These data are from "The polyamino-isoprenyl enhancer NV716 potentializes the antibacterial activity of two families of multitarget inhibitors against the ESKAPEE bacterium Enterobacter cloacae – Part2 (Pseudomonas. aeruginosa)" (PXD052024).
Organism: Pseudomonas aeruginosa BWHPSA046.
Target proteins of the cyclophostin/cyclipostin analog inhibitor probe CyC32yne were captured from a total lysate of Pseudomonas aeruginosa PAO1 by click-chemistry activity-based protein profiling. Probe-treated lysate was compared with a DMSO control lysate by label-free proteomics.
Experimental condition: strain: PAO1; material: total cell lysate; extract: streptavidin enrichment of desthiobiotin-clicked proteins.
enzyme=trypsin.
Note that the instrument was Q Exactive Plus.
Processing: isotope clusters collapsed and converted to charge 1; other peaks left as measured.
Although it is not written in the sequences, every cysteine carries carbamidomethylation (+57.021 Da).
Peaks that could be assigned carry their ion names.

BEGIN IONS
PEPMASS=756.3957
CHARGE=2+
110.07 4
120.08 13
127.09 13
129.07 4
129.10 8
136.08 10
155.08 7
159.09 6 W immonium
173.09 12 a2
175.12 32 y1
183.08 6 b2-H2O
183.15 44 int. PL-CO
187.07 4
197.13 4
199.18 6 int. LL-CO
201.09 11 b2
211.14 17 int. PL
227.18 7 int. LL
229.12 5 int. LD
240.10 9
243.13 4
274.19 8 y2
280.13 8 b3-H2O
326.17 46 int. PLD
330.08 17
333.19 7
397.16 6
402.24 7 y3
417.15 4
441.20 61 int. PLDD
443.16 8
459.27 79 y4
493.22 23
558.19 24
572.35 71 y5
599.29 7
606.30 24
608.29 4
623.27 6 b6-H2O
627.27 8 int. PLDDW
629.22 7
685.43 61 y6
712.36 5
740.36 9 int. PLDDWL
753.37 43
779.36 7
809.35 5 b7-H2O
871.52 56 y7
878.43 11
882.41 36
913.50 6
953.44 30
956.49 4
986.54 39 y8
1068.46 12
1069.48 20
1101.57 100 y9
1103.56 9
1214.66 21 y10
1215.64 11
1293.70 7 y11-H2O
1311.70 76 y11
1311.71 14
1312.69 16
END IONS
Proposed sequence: EAPLDDWLLGQVR [confident]
Modifications: none; Elemental formula: C68H106N18O21; Mass error: -0.8 ppm; Intensity explained: 65%; Bond coverage: 11 of 12; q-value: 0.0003; Residues the ladder does not order: E1-A2